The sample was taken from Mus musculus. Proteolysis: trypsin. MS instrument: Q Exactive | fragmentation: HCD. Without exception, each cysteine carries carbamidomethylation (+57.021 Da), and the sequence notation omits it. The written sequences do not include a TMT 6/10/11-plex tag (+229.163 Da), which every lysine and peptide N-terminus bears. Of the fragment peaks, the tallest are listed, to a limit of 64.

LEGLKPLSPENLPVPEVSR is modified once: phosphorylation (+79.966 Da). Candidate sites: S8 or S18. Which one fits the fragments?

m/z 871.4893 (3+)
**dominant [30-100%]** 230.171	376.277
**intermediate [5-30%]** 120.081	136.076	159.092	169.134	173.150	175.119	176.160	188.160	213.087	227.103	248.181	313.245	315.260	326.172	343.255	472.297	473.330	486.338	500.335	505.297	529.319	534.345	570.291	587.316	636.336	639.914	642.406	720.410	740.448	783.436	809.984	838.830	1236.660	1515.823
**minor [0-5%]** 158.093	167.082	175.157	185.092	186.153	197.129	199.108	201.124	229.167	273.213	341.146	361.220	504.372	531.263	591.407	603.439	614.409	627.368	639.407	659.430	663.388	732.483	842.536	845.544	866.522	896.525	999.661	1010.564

The modification is assigned to S8: LEGLKPLS[Phospho]PENLPVPEVSR. Supporting ion data: y5 at 587.316, y7 at 783.436 and y11 at 1236.660. Fit: S8, not S18.

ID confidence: 99%
Interpreted peaks:
158.09  y1-NH3
175.12  y1
230.17  tag ion
315.26  a1
326.17  int(VPE)
341.15  int(PEN)
343.26  b1
361.22  y3
472.30  b2
500.34  b5++
529.32  b3
570.29  y5-NH3
587.32  y5
614.41  a4
639.91  b8-H3PO4++
642.41  b4
783.44  y7
809.98  b11-H3PO4++
838.83  parent-H3PO4+++
866.52  b12-H3PO4++
896.53  y8
999.66  b5
1010.56  y9
1236.66  y11
1515.82  y14-H3PO4